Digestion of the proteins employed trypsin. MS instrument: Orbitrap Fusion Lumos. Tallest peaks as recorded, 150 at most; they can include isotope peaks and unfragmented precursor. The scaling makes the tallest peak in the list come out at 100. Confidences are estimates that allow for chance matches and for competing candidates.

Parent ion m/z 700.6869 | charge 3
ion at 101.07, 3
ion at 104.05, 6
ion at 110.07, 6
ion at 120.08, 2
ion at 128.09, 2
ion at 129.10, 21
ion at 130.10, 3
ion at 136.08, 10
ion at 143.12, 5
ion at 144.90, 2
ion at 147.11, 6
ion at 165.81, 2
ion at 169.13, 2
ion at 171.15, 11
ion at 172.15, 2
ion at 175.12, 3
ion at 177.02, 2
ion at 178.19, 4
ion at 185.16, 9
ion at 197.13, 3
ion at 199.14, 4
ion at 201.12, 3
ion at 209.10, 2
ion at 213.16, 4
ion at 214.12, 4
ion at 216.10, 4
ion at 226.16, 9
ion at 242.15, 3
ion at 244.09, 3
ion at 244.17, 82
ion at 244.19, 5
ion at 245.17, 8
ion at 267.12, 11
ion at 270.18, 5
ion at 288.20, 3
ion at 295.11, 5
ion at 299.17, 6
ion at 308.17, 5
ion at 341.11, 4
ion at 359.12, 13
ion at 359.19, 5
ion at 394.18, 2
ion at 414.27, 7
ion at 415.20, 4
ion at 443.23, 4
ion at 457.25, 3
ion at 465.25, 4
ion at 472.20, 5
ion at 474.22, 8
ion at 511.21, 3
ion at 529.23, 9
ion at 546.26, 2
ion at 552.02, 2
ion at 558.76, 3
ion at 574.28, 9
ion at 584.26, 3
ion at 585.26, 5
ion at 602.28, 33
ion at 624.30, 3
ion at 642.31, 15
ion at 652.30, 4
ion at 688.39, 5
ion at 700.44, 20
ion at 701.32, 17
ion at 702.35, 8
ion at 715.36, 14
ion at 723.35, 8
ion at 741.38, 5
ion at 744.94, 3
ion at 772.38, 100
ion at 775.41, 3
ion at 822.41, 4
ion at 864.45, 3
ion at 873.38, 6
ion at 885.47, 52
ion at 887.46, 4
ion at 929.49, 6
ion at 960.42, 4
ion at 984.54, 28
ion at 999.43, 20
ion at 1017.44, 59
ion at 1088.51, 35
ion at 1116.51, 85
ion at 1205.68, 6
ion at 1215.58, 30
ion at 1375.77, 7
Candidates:
1. MYVAHVGDSGVVLGIQDDPK (99%)
Formula: C92H146N24O30S
Explained intensity: 79%
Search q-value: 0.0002
Ion assignments:
* 147.11 = y1
* 244.17 = y2
* 359.19 = y3
* 474.22 = y4
* 715.36 = y6
* 772.38 = y7
* 885.47 = y8
* 443.23 = y8++
* 984.54 = y9
* 295.11 = b2
* 394.18 = b3
* 602.28 = b5
* 873.38 = b8
* 960.42 = b9
* 1017.44 = b10
* 1116.51 = b11
* 558.76 = b11++
* 1215.58 = b12
* 129.10 = y1-H2O
* 226.16 = y2-H2O
* 585.26 = y5-NH3
* 741.38 = y15-NH3++
* 584.26 = b5-H2O
* 999.43 = b10-H2O
* 267.12 = a2
* 574.28 = a5
* 1088.51 = a11
* 171.15 = internal-VV-CO
* 185.16 = internal-VL-CO
* 199.14 = internal-VV
* 209.10 = internal-AH
* 213.16 = internal-VL
* 216.10 = internal-QD-CO
* 242.15 = internal-IQ
* 244.09 = internal-QD
* 270.18 = internal-VLG
* 299.17 = internal-GIQ
* 308.17 = internal-VAH
* 359.12 = internal-QDD
* 472.20 = internal-IQDD
* 101.07 = Imm-Q
* 104.05 = Imm-M
* 110.07 = Imm-H
* 136.08 = Imm-Y
* 130.10 = y1-H2O 13C
* 172.15 = internal-VV-CO 13C
* 245.17 = y2 13C